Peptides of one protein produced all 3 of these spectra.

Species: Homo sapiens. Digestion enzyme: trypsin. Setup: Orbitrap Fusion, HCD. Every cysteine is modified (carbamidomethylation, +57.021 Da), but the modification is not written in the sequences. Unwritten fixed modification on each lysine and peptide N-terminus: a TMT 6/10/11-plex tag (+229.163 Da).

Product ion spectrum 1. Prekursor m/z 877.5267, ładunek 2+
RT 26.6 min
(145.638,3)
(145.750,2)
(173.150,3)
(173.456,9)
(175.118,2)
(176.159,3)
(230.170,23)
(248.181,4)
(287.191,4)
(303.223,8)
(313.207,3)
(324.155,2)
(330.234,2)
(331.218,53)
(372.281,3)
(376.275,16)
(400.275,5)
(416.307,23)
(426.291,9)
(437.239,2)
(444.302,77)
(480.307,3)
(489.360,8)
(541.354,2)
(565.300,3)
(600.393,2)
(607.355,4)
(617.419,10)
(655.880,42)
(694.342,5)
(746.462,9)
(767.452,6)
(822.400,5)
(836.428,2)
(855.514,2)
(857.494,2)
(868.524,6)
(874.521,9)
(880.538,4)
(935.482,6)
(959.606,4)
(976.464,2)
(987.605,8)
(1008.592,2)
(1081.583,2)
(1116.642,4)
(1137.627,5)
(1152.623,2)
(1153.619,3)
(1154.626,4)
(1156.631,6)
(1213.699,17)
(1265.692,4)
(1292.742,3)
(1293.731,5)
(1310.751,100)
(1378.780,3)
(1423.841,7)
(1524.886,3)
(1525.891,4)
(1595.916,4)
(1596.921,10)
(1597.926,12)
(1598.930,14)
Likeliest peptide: TIPPELQEQLK - 0.99
Fragment annotation: 376.28 y1; 489.36 y2; 617.42 y3; 746.46 y4; 874.52 y5; 987.61 y6; 1116.64 y7; 1213.70 y8; 607.36 y8++; 1310.75 y9; 655.88 y9++; 1423.84 y10; 331.22 b1; 444.30 b2; 541.35 b3; 767.45 b5; 880.54 b6; 1008.59 b7; 1137.63 b8; 1265.69 b9; 1378.78 b10; 600.39 y3-NH3; 857.49 y5-NH3; 1292.74 y9-H2O; 1293.73 y9-NH3; 426.29 b2-H2O; 303.22 a1; 416.31 a2; 868.52 parent-H2O++; 324.16 int. PPE; 437.24 int. IPPE; 565.30 int. PPELQ; 694.34 int. PPELQE; 230.17 intact tag

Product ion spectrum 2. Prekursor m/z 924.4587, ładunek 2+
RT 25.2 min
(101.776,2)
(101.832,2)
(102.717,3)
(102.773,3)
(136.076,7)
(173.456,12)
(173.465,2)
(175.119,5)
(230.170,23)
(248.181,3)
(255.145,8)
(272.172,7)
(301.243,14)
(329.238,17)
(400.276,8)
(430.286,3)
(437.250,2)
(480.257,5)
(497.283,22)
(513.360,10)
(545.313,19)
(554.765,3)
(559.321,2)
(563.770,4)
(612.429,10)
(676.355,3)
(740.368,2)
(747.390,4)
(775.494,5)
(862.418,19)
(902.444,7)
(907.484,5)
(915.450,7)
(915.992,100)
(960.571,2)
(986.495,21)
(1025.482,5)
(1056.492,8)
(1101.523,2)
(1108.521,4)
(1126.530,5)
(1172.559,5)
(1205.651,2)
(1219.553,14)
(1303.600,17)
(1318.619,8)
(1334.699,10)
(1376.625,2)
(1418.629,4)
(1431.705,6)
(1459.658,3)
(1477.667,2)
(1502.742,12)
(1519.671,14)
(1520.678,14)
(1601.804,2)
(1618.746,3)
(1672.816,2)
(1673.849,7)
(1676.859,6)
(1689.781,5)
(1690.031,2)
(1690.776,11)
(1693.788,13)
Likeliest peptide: VTDMADYTYSTVPR - 0.99
Fragment annotation: 175.12 y1; 272.17 y2; 559.32 y5; 986.50 y8; 1101.52 y9; 1172.56 y10; 1303.60 y11; 1418.63 y12; 1519.67 y13; 329.24 b1; 430.29 b2; 545.31 b3; 676.36 b4; 747.39 b5; 862.42 b6; 1025.48 b7; 1126.53 b8; 1376.63 b10; 1477.67 b11; 255.15 y2-NH3; 1108.52 b8-H2O; 1459.66 b11-H2O; 301.24 a1; 915.45 parent-H2O++; 136.08 immonium Y; 230.17 intact tag; 1520.68 y13 isotope

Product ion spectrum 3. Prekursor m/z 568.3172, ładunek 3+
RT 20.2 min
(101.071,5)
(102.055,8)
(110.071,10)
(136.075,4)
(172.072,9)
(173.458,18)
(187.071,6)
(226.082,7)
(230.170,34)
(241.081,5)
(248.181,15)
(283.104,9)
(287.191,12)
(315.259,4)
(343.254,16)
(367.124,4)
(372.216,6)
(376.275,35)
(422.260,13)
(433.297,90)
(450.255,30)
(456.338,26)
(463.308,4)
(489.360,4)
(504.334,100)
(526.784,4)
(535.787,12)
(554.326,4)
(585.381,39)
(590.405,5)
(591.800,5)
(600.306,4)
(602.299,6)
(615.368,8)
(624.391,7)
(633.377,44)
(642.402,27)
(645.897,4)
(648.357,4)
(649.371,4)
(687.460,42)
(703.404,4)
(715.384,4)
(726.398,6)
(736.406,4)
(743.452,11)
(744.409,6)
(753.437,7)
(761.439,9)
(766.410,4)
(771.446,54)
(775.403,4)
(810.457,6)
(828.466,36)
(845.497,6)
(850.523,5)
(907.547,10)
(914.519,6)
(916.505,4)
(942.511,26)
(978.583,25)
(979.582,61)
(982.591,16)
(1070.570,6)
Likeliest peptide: ILEGEGNQEAGK - 0.99
Fragment annotation: 376.28 y1; 433.30 y2; 504.33 y3; 633.38 y4; 761.44 y5; 343.25 b1; 456.34 b2; 585.38 b3; 642.40 b4; 771.45 b5; 828.47 b6; 942.51 b7; 1070.57 b8; 615.37 y4-H2O; 744.41 y5-NH3; 372.22 y5-H2O++; 624.39 b4-H2O; 753.44 b5-H2O; 810.46 b6-H2O; 315.26 a1; 743.45 a5; 914.52 a7; 172.07 int. GN; 187.07 int. EG; 101.07 immonium Q; 102.06 immonium E; 230.17 intact tag

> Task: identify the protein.
Glutamine-rich protein 2 (QRICH2, Q9H0J4).